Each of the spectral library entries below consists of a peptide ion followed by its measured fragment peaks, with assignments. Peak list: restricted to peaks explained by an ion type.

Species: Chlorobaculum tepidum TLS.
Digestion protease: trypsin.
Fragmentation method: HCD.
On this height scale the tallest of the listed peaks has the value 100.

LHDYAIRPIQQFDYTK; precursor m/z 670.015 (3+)
223.155 35 a2
230.149 10 y2-H2O
248.160 33 y2
251.150 100 b2
348.167 9 b3-H2O
350.134 14 internal-DYA
366.178 19 b3
411.223 33 y3
526.252 12 y4
632.320 63 y15+++
673.322 13 y5
799.410 10 b13++
821.932 59 y13++
870.443 14 y14-H2O++
879.446 81 y14++
1139.570 19 y9
Match probability: 0.99

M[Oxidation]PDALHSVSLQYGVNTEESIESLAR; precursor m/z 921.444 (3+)
216.097 21 internal-NT
360.121 10 b3
431.159 10 b4
446.272 34 y4
468.716 19 b9-H2O++
477.723 11 b9++
516.252 14 a5
525.261 10 b10-H2O++
544.242 11 b5
575.313 28 y5
598.292 15 b11++
617.305 13 b6-CH4SO
681.300 13 b6
688.400 23 y6
775.431 51 y7
867.402 17 b8
904.474 100 y8
936.425 15 b9-H2O
954.433 27 b9
1033.512 61 y9
1049.506 14 b10-H2O
1067.512 14 b10
1134.563 47 y10
1195.576 24 b11
1230.601 17 y11-H2O
1231.583 28 y11-NH3
1248.605 80 y11
1347.667 17 y12
1404.696 37 y13
1550.733 15 y14-NH3
1567.762 31 y14
Match probability: 0.99

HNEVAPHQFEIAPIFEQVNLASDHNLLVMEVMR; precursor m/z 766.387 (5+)
183.149 24 internal-PI-CO
200.140 13 internal-QV-CO
211.144 14 internal-PI
214.119 8 internal-VN
228.134 11 internal-QV
249.124 12 internal-FE-CO
252.109 19 b2
277.118 23 internal-FE
381.152 6 b3
405.177 12 internal-QFE
405.228 13 y3
457.217 25 b8++
480.220 9 b4
487.256 10 internal-PIFE
530.753 17 b9++
534.271 12 y4
551.257 20 b5
595.273 100 b10++
621.329 6 y10++
639.291 7 internal-PHQFE
651.815 50 b11++
665.311 37 y5
678.326 9 b12-H2O++
678.827 10 b12-H2O++ isotope
687.333 94 b12++
722.357 7 y12++
735.859 22 b13++
757.876 16 y13++
764.379 36 y6
785.368 12 b7
792.401 29 b14++
814.418 6 y14++
814.920 9 y14++ isotope
862.928 7 y15-NH3++
865.934 6 b15++
871.439 20 y15++
877.461 27 y7
913.429 8 b8
920.972 13 y16++
921.473 17 y16++ isotope
930.454 7 b16++
976.489 11 y17-NH3++
990.547 21 y8
1104.586 27 y9
1189.542 5 b10
1241.646 19 y10
1302.620 6 b11
1356.669 9 y11
1373.657 22 b12
1443.705 19 y12
1514.739 17 y13
Match probability: 0.99

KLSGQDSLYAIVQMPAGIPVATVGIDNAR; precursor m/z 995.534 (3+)
183.149 2 internal-IP-CO
185.128 2 internal-AI
185.165 2 internal-IV-CO
197.128 4 internal-PV
201.123 3 internal-LS
211.144 2 internal-IP
213.159 3 internal-IV
226.118 20 internal-PAG
228.134 7 internal-VQ
235.107 2 internal-YA
268.165 4 internal-GIP
284.197 2 internal-AIV
300.138 2 internal-MPA
311.208 14 b3-H2O
339.202 6 internal-PAGI
341.217 3 internal-IVQ
343.173 2 y3-NH3
357.160 3 internal-QMP
360.199 20 y3
369.213 2 b4-NH3
475.227 2 y4
496.755 2 b9++
532.275 6 b10++
556.807 2 y11++
588.815 3 b11++
629.326 3 b6
638.352 2 b12++
645.332 10 y6
716.359 2 b7
744.401 4 y7
829.441 8 b8
845.446 7 y8
916.486 13 y9
992.506 10 b9
1015.554 3 y10
1035.542 2 a10
1045.532 3 b10-H2O
1063.542 32 b10
1094.592 3 y11-H2O
1095.586 4 y11-NH3
1112.606 100 y11
1148.631 3 a11
1176.626 22 b11
1225.689 2 y12
1275.695 8 b12
1282.713 8 y13
1353.746 4 y14
1403.748 4 b13
1432.789 2 y15-H2O
1433.799 2 y15-H2O isotope
1450.800 51 y15
1534.795 6 b14
1581.843 4 y16
1709.890 2 y17
Match probability: 0.99

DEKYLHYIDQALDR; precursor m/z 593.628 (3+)
185.129 7 internal-AL
217.082 28 a2
223.155 31 internal-LH-CO
240.135 11 internal-EK-H2O
245.076 13 b2
251.150 100 internal-LH
258.145 11 internal-EK
290.146 10 y2
301.130 11 internal-HY
357.179 12 internal-IDQ
385.181 8 b6-NH3++
393.693 31 b6++
403.231 18 y3
414.214 11 internal-YLH
474.267 30 y4
529.239 7 internal-HYID
542.308 11 internal-KYLH
565.784 18 y9++
585.294 9 y5-NH3
602.325 55 y5
649.321 11 b5
700.327 13 y6-NH3
703.859 8 y11++
717.353 77 y6
758.380 7 a6
767.904 16 y12++
786.377 34 b6
830.436 57 y7
993.499 67 y8
1130.559 18 y9
Match probability: 0.99

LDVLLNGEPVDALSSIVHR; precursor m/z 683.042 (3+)
185.165 9 internal-VL-CO
187.071 5 internal-GE
187.107 5 internal-DV-CO
197.128 8 internal-PV
199.180 10 internal-LL-CO
201.123 11 a2
213.160 9 internal-VL
215.103 8 internal-DV
227.175 10 internal-LL
228.134 10 internal-LN
229.118 45 b2
284.124 3 internal-GEP
285.156 6 internal-LNG
297.181 3 y5-H2O++
300.192 9 a3
301.114 14 internal-NGE
312.155 24 internal-PVD
312.178 15 y2
328.187 70 b3
383.193 13 internal-GEPV
411.246 17 y3
413.276 9 a4
414.199 5 internal-LNGE
441.271 17 b4
496.277 5 internal-PVDAL
499.277 4 y9++
524.330 7 y4
554.354 3 b5
588.330 5 y11-H2O++
597.336 54 y11++
611.362 21 y5
652.852 4 y12-H2O++
690.369 6 y13++
698.394 64 y6
747.390 9 y14++
795.421 4 y15-NH3++
803.929 7 y15++
804.427 10 y15++ isotope
811.478 32 y7
882.514 35 y8
997.542 59 y9
1096.609 16 y10
1175.649 5 y11-H2O
1193.663 100 y11
1379.727 7 y13
Match probability: 0.99